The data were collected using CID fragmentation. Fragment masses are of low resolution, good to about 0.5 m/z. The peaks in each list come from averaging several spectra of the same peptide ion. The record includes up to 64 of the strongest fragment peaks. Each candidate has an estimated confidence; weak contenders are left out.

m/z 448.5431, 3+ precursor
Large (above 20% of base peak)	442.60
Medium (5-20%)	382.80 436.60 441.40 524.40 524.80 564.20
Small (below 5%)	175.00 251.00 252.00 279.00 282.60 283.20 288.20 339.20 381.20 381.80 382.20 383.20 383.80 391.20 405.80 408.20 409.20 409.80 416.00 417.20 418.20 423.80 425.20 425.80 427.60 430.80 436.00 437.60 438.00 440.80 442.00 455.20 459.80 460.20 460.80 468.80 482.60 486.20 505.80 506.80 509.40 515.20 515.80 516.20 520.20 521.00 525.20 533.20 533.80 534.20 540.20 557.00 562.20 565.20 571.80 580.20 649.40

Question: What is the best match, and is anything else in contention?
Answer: DYETASLM[+15.9949]EIR
P(correct): 0.99
Could also be: none in contention

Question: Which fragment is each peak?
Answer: 442.60 parent-H2O³⁺, 564.20 y4, 382.80 y6²⁺, 279.00 b2, 251.00 a2, 533.20 y9²⁺, 417.20 y3, 339.20 y5²⁺, 468.80 y8²⁺, 565.20 y4 isotope

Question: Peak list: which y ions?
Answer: y3, y4, y5, y6, y8 and y9.

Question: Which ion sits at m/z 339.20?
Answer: The signal at m/z 339.20 corresponds to y5²⁺, namely the last 5 residues (LMEIR), charge 2+.

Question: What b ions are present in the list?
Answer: b2.